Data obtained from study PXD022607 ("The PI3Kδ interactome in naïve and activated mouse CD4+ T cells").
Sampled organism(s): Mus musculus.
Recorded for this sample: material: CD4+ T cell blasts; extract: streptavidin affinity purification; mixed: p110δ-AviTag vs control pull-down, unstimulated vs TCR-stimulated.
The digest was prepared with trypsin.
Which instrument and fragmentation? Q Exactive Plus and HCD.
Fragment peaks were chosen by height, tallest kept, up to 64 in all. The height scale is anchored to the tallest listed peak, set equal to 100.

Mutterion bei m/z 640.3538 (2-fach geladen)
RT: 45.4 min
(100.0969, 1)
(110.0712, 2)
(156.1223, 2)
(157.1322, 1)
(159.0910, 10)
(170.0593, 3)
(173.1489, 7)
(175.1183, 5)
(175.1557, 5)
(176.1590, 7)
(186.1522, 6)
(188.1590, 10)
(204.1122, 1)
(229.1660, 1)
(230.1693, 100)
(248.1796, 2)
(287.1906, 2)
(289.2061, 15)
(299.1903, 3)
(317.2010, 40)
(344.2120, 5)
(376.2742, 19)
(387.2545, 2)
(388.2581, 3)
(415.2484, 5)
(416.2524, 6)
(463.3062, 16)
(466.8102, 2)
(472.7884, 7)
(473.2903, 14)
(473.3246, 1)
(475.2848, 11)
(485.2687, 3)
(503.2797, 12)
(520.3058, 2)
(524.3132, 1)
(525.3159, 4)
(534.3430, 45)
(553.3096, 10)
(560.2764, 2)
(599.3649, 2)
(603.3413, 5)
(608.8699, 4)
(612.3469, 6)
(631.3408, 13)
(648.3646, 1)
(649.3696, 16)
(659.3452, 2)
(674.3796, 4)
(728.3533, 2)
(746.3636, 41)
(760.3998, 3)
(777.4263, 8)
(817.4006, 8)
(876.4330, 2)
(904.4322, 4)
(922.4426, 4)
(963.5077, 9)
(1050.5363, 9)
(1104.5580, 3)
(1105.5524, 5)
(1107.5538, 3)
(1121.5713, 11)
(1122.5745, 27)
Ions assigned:
230.1693 whole tag
534.3430 y3
746.3636 b4
317.2010 b1
376.2742 y1
649.3696 y4
463.3062 y2
289.2061 a1
631.3408 b3
503.2797 b2
475.2848 a2
159.0910 immonium W
963.5077 y6
777.4263 y5
817.4006 b5
603.3413 a3
904.4322 b6
760.3998 y5-NH3
485.2687 b2-H2O
876.4330 a6
728.3533 b4-H2O
Peptide matches: {"(tmt)-SWQDASK(tmt)": 0.99}
PTMs: a TMT 6/10/11-plex tag on the N-terminus and a TMT 6/10/11-plex tag on K7
Formula: C51[13C]8H92N12[15N]2O17
Theoretical neutral mass: 1278.6974 Da
Precursor mass error: -3.4 ppm
Backbone bonds with an ion: 6 of 6
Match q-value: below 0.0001
Observed mass: 1278.693 Da